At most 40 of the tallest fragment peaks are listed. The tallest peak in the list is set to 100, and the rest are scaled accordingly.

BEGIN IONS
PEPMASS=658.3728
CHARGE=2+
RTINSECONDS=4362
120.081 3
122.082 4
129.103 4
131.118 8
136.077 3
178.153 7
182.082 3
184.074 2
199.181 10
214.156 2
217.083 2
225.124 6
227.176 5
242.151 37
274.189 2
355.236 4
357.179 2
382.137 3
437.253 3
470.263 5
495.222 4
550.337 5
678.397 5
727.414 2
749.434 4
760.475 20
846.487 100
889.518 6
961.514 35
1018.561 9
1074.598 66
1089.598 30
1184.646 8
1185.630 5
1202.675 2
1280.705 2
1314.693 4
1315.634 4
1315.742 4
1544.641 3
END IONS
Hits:
#1 LQLDPAQIYRV (99%)
Mods: none
Molecular formula: C60H98N16O17
Error: +1.1 ppm
Cleavages seen: 8 of 10
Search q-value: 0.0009
Precursor neutral mass: 1314.731 Da
Residues whose order the peaks leave open: L1-Q2, R10-V11
Fragment annotation: 136.077 (Y immonium), 214.156 (a2), 225.124 (b2-NH3), 242.151 (b2), 274.189 (y2), 355.236 (b3), 357.179 (int(QLD)), 437.253 (y3), 470.263 (b4), 550.337 (y4), 678.397 (y5), 749.434 (y6), 846.487 (y7), 961.514 (y8), 1074.598 (y9), 1184.646 (y10-H2O), 1185.630 (y10-NH3), 1315.742 (precursor)

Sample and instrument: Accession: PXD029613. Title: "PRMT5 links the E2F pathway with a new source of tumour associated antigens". Sample: Homo sapiens. The sample: strain: HCT116; material: colon cancer cells. These are peptides measured without any protease digest. Spectra were acquired on Orbitrap Fusion Lumos.